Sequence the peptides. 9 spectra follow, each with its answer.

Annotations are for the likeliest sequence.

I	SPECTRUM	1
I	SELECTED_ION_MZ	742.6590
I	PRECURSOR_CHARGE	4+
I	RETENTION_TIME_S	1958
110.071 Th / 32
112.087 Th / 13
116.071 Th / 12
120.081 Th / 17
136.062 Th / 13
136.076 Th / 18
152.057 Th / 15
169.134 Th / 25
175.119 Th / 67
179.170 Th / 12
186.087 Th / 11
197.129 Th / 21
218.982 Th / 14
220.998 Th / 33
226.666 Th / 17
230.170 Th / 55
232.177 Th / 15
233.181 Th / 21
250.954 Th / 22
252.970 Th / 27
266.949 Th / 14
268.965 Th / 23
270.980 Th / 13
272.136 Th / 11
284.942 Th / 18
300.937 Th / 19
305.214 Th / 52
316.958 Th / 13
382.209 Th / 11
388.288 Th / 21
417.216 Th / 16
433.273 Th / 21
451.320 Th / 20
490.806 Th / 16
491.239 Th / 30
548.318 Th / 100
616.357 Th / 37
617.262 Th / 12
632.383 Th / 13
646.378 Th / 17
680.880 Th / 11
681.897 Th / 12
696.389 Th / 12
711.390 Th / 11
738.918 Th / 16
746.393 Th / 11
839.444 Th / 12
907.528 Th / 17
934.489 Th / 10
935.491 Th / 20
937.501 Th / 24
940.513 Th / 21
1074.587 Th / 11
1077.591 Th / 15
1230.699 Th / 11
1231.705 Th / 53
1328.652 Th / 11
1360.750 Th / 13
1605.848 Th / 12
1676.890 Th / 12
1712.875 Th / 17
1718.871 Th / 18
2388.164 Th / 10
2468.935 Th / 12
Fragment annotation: 175.119 [y1 +R] | 907.528 [y5] | 1231.705 [y8 +PVQ] | 616.357 [y8++] | 1360.750 [y9 +E] | 680.880 [y9++] | 746.393 [y10++ +M] | 1605.848 [y11 +N] | 433.273 [b1 +[+304.2071]-Q] | 490.806 [b3++ +K[+304.2071]D] | 548.318 [b4++ +D] | 646.378 [b6++ +PV] | 681.897 [b7++ +A] | 738.918 [b8++ +N] | 382.209 [int. PVAN] | 112.087 [immonium R-NH3] | 305.214 [intact tag]
Peptide matches:
  [+304.2071]-QK[+304.2071]DDPVANMEPVQGENK[+304.2071]R (almost certain, 99%)

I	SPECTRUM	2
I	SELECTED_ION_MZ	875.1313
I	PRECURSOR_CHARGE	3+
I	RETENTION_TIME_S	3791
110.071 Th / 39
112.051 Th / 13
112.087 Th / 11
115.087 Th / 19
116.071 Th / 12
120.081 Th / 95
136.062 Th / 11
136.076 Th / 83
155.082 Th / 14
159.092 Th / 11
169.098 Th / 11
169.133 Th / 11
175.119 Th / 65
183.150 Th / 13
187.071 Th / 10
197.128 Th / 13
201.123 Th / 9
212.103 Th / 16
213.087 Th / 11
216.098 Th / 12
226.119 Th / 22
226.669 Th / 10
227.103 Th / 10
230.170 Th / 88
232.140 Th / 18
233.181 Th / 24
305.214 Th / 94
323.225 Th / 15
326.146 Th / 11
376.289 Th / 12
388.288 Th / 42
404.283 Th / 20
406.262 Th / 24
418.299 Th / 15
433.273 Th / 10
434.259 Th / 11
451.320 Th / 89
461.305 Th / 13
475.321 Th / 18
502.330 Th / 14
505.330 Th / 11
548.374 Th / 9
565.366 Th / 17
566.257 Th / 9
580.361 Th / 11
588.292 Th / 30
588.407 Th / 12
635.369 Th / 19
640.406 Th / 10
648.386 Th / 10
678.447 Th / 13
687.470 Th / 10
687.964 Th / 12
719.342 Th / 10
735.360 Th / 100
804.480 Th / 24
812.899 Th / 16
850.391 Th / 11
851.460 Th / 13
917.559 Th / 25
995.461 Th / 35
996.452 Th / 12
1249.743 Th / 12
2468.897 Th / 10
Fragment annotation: 175.119 [y1 +R] | 232.140 [y2 +G] | 588.292 [y5 +PQM] | 735.360 [y6 +F] | 850.391 [y7 +D] | 406.262 [b1 +[+304.2071]-T] | 635.369 [b4 +AGT] | 851.460 [b6 +IC] | 112.087 [immonium R-NH3] | 120.081 [immonium F] | 305.214 [intact tag]
Peptide matches:
  [+304.2071]-TAGTICLETFK[+304.2071]DFPQMGR (highly likely, 90%)

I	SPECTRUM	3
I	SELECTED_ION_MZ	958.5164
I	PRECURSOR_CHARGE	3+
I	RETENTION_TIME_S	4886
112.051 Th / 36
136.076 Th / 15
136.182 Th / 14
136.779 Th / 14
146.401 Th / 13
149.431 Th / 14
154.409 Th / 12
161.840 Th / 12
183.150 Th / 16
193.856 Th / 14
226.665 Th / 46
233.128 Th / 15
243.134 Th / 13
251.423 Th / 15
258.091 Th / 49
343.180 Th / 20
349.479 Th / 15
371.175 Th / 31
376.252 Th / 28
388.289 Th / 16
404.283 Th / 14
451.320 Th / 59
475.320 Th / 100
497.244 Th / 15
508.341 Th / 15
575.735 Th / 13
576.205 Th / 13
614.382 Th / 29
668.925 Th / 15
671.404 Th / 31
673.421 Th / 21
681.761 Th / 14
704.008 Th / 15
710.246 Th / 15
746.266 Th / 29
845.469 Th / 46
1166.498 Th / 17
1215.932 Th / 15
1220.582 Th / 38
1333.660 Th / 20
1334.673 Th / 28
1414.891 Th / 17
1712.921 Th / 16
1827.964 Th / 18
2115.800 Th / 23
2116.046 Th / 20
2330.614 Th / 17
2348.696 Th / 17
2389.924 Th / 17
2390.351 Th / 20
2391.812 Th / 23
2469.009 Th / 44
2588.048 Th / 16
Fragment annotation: 451.320 [y1 +K[+304.2071]] | 614.382 [y2 +Y] | 671.404 [y3 +G] | 376.252 [b1 +[+304.2071]-A] | 475.320 [b2 +V] | 673.421 [b4 +PT] | 845.469 [b6 +GD] | 1220.582 [b9 +MED] | 1333.660 [b10 +L] | 258.091 [int. PCG] | 371.175 [int. LPCG] | 136.076 [immonium Y] | 1334.673 [b10 iso1]
Peptide matches:
  [+304.2071]-AVPTGDMEDLPCGLVLSSIGYK[+304.2071] (highly likely, 90%)

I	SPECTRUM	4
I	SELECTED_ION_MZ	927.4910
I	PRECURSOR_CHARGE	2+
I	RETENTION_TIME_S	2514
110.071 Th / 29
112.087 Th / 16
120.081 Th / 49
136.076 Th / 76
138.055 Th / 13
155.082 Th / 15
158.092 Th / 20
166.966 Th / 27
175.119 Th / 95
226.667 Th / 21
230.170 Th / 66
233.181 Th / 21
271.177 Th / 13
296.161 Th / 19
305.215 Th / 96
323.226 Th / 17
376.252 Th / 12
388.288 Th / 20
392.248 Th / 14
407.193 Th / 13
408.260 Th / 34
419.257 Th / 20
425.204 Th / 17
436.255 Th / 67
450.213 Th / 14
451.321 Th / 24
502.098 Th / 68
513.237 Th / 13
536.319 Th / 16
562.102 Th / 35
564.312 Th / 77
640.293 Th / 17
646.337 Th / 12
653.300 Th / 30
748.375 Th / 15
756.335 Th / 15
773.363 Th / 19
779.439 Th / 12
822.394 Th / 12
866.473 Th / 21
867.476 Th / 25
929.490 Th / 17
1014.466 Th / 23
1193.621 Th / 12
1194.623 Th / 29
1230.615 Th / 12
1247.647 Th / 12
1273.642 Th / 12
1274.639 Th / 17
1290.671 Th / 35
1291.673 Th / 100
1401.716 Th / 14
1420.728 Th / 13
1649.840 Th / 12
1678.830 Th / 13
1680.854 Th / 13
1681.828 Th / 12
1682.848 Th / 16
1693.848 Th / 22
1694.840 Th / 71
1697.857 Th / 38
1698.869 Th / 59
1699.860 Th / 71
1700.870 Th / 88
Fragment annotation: 175.119 [y1 +R] | 779.439 [y6] | 866.473 [y7 +S] | 1193.621 [y10 +PTE] | 1290.671 [y11 +P] | 436.255 [b1 +[+304.2071]-M] | 564.312 [b2 +Q] | 158.092 [y1-NH3] | 271.177 [y2-NH3] | 1273.642 [y11-NH3] | 408.260 [a1] | 536.319 [a2] | 296.161 [int. PPT] | 425.204 [int. PPTE] | 640.293 [int. PPTESQ] | 112.087 [immonium R-NH3] | 136.076 [immonium Y] | 305.215 [intact tag] | 1274.639 [y11-NH3 iso1]
Peptide matches:
  [+304.2071]-MQPPTESQVTYLR (almost certain, 99%)

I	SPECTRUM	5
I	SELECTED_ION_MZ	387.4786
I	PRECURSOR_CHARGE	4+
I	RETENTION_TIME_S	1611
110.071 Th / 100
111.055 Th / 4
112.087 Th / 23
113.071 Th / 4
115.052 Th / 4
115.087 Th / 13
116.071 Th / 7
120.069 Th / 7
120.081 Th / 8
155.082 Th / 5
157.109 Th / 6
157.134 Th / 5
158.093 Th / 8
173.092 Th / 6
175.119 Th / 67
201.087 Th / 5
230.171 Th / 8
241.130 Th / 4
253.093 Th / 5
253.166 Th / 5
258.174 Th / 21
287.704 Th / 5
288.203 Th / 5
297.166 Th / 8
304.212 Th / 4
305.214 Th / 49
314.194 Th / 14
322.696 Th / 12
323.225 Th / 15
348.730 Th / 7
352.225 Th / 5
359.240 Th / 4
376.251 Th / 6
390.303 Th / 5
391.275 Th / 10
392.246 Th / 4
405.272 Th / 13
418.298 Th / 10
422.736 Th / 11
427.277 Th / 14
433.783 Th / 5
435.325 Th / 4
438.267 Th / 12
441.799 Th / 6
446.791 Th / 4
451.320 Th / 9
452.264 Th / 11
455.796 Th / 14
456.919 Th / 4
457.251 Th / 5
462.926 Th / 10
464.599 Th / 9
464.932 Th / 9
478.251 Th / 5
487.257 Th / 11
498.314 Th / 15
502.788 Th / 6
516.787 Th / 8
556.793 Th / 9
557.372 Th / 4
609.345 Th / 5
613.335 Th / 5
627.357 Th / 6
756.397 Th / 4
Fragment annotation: 175.119 [y1 +R] | 258.174 [y4++ +ALR] | 322.696 [y5++ +E] | 422.736 [y7++ +AE] | 487.257 [y8++ +E] | 418.298 [b1 +[+304.2071]-L] | 287.704 [b2++ +R] | 352.225 [b3++ +E] | 452.264 [b5++ +AE] | 516.787 [b6++ +E] | 157.109 [y1-H2O] | 158.093 [y1-NH3] | 314.194 [y2-NH3] | 427.277 [y3-NH3] | 498.314 [y4-NH3] | 627.357 [y5-NH3] | 756.397 [y6-NH3] | 478.251 [y8-H2O++] | 556.793 [y9-NH3++] | 557.372 [b2-NH3] | 390.303 [a1] | 112.087 [immonium R-NH3] | 305.214 [intact tag]
Peptide matches:
  [+304.2071]-LREAEEALRR (almost certain, 99%)

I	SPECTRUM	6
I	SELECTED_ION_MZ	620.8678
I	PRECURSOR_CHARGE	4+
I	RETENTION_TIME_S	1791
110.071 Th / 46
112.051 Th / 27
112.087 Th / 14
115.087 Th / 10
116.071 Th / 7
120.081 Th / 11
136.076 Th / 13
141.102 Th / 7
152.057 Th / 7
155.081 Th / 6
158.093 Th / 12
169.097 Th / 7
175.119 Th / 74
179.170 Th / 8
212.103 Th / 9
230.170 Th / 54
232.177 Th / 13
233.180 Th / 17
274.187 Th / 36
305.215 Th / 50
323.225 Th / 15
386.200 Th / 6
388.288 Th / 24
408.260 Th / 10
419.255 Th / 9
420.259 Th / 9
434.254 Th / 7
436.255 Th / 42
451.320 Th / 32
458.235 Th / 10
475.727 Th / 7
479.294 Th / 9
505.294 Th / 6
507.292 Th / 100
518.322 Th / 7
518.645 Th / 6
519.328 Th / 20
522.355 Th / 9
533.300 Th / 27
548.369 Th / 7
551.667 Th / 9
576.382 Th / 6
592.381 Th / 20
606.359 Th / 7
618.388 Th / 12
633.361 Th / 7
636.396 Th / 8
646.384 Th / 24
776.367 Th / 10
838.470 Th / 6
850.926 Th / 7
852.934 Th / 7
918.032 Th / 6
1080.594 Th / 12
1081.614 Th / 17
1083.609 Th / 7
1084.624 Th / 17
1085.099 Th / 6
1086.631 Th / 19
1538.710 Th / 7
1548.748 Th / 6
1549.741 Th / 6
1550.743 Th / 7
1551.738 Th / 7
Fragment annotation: 175.119 [y1 +R] | 458.235 [y4 +PGE] | 776.367 [y7 +FGN] | 918.032 [y11++] | 419.255 [b2 +[+304.2071]-GG] | 533.300 [b4 +GG] | 646.384 [b5 +L] | 158.093 [y1-NH3] | 618.388 [a5] | 112.087 [immonium R-NH3] | 120.081 [immonium F] | 305.215 [intact tag]
Peptide matches:
  [+304.2071]-GGGGLPPK[+304.2071]K[+304.2071]FGNPGER (highly likely, 90%)

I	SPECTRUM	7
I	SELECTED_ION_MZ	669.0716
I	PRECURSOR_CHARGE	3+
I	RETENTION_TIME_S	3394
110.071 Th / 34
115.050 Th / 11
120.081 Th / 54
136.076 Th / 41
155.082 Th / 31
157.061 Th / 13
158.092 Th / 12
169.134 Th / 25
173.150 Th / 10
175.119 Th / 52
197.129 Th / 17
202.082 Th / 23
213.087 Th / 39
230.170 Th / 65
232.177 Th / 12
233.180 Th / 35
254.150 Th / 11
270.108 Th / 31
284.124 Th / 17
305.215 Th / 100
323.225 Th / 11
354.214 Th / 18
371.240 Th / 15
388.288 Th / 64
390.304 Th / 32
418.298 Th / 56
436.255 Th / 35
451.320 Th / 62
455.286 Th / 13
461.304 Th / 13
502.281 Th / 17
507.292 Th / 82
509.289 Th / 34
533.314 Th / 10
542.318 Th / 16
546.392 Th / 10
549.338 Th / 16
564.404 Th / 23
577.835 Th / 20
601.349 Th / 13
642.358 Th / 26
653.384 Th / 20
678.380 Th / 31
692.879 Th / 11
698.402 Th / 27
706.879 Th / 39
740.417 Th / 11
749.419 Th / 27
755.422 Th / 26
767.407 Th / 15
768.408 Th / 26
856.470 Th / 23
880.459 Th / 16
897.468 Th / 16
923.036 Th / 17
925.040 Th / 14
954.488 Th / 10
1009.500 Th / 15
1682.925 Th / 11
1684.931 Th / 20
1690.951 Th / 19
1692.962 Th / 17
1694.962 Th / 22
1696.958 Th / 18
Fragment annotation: 451.320 [y1 +K[+304.2071]] | 564.404 [y2 +L] | 418.298 [b1 +[+304.2071]-I] | 549.338 [b2 +M] | 678.380 [b3 +E] | 749.419 [b4 +A] | 880.459 [b5 +M] | 1009.500 [b6 +E] | 546.392 [y2-H2O] | 390.304 [a1] | 305.215 [intact tag]
Peptide matches:
  [+304.2071]-IMEAMEK[+304.2071]LK[+304.2071] (almost certain, 99%)

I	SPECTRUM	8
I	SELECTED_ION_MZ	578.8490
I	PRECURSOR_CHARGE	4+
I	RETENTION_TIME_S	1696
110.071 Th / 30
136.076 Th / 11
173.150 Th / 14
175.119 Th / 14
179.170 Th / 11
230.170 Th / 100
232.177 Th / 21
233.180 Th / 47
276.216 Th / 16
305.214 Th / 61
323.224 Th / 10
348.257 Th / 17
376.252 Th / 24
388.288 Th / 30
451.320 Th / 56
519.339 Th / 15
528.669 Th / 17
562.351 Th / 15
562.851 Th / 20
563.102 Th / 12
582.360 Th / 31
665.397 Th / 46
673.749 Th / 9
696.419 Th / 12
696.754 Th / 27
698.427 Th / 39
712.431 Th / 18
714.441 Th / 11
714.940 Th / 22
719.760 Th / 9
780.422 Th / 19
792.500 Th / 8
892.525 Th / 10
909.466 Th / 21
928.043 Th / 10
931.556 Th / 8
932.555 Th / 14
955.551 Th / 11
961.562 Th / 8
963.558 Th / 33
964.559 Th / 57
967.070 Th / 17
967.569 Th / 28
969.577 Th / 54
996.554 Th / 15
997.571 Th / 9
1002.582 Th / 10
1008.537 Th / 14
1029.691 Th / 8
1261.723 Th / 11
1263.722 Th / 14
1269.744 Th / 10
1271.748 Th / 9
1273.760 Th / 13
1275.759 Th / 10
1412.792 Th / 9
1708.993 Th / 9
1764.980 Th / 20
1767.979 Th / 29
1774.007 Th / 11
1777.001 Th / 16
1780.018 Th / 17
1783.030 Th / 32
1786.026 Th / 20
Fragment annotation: 451.320 [y1 +K[+304.2071]] | 582.360 [y2 +M] | 376.252 [b1 +[+304.2071]-A] | 792.500 [b6++] | 528.669 [b6+++] | 665.397 [y3-CH4SO] | 780.422 [y4-CH4SO] | 909.466 [y5-CH4SO] | 1008.537 [y6-CH4SO] | 348.257 [a1] | 562.851 [precursor-CH4SO++++] | 305.214 [intact tag] | 563.102 [precursor-CH4SO++++ iso1]
Peptide matches:
  [+304.2071]-AK[+304.2071]K[+304.2071]VEDM[+15.9949]MK[+304.2071] (highly likely, 85%)

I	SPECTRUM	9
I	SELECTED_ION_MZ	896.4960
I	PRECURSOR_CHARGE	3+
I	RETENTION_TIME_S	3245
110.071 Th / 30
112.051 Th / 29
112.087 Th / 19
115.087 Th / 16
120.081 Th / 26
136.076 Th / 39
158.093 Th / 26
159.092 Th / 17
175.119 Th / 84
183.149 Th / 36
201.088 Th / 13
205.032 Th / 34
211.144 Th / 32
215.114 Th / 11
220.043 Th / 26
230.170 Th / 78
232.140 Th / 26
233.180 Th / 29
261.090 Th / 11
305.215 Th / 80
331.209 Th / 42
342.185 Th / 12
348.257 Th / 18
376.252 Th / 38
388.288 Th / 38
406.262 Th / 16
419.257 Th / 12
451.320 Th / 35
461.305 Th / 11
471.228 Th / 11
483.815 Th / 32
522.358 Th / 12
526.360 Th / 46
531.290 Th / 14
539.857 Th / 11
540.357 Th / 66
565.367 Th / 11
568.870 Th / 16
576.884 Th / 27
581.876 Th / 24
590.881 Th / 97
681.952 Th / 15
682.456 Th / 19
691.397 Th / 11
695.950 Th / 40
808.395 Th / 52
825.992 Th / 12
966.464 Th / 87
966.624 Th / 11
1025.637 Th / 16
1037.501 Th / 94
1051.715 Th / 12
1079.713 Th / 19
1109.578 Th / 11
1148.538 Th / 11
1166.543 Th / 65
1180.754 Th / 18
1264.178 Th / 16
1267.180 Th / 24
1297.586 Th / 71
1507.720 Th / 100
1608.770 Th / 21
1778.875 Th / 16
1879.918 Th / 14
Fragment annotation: 175.119 [y1 +R] | 232.140 [y2 +G] | 331.209 [y3 +V] | 531.290 [y5 +AE] | 808.395 [y8 +GGY] | 966.464 [y10 +AS] | 1037.501 [y11 +A] | 1166.543 [y12 +E] | 1297.586 [y13 +M] | 1507.720 [y15 +PL] | 1608.770 [y16 +T] | 1778.875 [y18 +GL] | 1879.918 [y19 +T] | 376.252 [b1 +[+304.2071]-A] | 966.624 [b4 +K[+304.2071]TG] | 483.815 [b4++] | 1079.713 [b5 +L] | 540.357 [b5++] | 1180.754 [b6 +T] | 590.881 [b6++] | 695.950 [b8++ +PL] | 825.992 [b10++ +ME] | 158.093 [y1-NH3] | 215.114 [y2-NH3] | 1148.538 [y12-H2O] | 581.876 [b6-H2O++] | 348.257 [a1] | 1051.715 [a5] | 183.149 [int. PL-CO] | 201.088 [int. EA] | 211.144 [int. PL] | 261.090 [int. ME] | 342.185 [int. PLM] | 471.228 [int. PLME] | 112.087 [immonium R-NH3] | 136.076 [immonium Y] | 305.215 [intact tag]
Peptide matches:
  [+304.2071]-AK[+304.2071]TGLTPLMEAASGGYAEVGR (almost certain, 99%)

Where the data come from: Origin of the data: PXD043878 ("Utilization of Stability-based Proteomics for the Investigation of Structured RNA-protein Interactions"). Sample: Homo sapiens. Digested with trypsin. Fragment spectra were generated by HCD and measured on Orbitrap Exploris 480.